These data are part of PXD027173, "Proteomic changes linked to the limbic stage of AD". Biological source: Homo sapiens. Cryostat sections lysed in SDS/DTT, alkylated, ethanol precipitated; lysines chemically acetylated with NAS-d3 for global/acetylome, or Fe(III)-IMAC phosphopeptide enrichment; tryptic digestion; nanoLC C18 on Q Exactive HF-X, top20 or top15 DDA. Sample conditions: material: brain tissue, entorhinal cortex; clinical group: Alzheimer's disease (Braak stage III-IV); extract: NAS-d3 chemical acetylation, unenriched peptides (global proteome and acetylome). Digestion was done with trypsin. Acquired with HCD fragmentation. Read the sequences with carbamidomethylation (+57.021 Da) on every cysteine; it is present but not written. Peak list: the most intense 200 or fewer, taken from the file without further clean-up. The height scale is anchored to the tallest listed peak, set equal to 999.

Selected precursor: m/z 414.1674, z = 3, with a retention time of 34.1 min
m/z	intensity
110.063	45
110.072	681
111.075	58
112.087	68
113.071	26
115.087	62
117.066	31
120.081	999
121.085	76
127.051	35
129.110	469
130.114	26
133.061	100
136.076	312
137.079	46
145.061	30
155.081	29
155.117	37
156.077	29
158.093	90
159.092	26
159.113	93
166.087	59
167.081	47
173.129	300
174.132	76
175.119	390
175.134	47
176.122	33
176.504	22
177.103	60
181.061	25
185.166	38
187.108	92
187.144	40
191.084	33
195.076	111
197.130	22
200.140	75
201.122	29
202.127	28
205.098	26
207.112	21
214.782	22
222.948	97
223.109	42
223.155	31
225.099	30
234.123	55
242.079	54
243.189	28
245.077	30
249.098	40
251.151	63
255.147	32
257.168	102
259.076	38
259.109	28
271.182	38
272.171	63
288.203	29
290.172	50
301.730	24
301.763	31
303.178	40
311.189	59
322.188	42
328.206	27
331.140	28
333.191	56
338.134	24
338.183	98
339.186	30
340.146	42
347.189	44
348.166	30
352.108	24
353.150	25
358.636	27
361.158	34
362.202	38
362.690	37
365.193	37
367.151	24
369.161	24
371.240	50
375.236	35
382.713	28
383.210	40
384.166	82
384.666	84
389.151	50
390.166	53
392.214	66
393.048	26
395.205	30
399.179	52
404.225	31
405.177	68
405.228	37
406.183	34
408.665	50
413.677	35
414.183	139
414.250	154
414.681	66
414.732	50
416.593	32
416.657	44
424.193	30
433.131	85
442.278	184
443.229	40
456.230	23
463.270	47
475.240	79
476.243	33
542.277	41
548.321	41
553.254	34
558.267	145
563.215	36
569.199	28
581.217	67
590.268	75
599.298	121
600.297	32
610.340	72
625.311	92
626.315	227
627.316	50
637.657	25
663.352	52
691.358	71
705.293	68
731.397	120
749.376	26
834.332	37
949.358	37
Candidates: {"FGSDEDDHYR": 0.99}
Mods: none; Molecular formula: C52H69N15O21; Error: +0.9 ppm; Explained intensity: 34%; Taxon: Homo sapiens; Precursor neutral mass: 1239.480 Da; Residues whose order the peaks leave open: F1-G2
Peaks accounted for:
175.12 y1+
338.18 y2+
475.24 y3+
590.27 y4+
705.29 y5+
353.15 y5++
834.33 y6+
949.36 y7+
205.10 b2+
158.09 y1-NH3+
408.67 y6-H2O++
389.15 b4-H2O+
177.10 a2+
110.07 imm. H
112.09 imm. R-NH3
120.08 imm. F
136.08 imm. Y
111.08 imm. H iso1
121.09 imm. F iso1
137.08 imm. Y iso1
176.12 y1+ iso1
339.19 y2+ iso1
476.24 y3+ iso1